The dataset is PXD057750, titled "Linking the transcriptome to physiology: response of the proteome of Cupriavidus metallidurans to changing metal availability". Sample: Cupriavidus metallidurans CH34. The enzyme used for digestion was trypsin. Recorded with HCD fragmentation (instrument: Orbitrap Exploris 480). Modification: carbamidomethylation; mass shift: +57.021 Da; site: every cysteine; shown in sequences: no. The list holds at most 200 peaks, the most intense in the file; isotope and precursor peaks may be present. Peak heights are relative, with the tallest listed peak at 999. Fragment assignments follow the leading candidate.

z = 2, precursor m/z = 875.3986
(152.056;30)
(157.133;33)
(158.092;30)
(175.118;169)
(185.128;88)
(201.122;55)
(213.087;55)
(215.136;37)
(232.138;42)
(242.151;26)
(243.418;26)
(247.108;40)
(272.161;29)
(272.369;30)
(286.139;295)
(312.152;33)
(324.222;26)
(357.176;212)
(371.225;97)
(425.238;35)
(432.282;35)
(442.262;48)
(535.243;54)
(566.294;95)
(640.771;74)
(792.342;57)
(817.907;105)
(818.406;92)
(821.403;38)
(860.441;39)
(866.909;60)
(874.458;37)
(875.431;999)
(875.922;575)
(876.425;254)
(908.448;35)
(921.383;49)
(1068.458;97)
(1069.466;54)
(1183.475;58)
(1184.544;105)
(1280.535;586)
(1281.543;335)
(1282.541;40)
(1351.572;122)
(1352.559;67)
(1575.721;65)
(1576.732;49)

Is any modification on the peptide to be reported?
Nope.

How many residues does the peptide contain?
It contains 16 residues.

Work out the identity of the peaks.
157.133: IA-CO internal, 158.092: y1-NH3, 175.118: y1, 185.128: IA internal, 213.087: PD internal, 232.138: y2, 286.139: b3, 357.176: GDIA internal, 535.243: y5, 640.771: y11++, 792.342: y7, 921.383: y8, 1068.458: y9, 1069.466: y9 isotope, 1183.475: y10, 1280.535: y11, 1281.543: y11 isotope, 1282.541: y11 2nd isotope, 1351.572: y12

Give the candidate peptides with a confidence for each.
1) LGDIAPDFEQESSEGR | secure

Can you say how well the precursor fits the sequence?
Calculated m/z 875.3999 implies an error of -1.5 ppm.

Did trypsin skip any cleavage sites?
None present.